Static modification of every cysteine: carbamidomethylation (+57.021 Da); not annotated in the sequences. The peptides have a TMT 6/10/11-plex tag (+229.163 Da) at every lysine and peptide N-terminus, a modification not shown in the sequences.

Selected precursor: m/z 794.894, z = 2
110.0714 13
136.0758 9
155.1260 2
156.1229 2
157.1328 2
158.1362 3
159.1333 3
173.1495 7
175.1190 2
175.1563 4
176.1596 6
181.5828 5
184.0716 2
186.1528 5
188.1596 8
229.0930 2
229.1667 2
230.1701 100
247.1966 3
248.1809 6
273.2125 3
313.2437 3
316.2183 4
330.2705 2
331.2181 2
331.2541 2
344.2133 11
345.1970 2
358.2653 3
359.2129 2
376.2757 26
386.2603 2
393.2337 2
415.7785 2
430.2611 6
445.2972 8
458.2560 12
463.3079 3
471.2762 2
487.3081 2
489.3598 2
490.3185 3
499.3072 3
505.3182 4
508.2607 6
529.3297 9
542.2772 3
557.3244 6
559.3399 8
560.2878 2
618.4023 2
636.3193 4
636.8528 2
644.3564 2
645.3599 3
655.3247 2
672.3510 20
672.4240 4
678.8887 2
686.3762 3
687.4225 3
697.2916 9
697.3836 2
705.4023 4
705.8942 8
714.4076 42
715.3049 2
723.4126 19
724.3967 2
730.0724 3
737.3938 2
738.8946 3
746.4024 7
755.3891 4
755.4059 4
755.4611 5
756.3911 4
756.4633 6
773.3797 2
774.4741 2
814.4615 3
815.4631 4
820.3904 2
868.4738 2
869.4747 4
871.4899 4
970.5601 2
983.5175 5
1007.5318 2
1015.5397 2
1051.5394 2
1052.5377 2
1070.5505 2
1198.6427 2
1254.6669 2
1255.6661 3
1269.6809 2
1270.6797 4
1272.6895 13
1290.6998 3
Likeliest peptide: NNVDM(ox)INS(ph)K
Certainty: 0.99
Calculated mass: 1587.7734 Da
Protein's organism: Plasmodium falciparum
Measured neutral mass: 1587.773 Da
Order not fixed by the main ion series: M5-S8
Annotated peaks: 376.2757 = y1; 344.2133 = b1; 458.2560 = b2; 557.3244 = b3; 672.3510 = b4; 358.2653 = y1-H2O; 445.2972 = y2-H3PO4; 559.3399 = y3-H3PO4; 672.4240 = y4-H3PO4; 655.3247 = b4-NH3; 755.3891 = b5-CH4SO; 868.4738 = b6-CH4SO; 316.2183 = a1; 430.2611 = a2; 529.3297 = a3; 644.3564 = a4; 230.1701 = cleaved tag

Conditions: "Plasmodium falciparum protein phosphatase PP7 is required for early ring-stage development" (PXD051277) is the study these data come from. The sample under study is from Plasmodium falciparum 3D7. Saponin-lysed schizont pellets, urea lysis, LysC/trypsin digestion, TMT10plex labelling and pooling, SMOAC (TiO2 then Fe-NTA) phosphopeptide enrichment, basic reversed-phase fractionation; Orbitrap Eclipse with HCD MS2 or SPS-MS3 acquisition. The digest was prepared with trypsin. Peptides were fragmented with HCD and the spectra were recorded on Orbitrap Eclipse.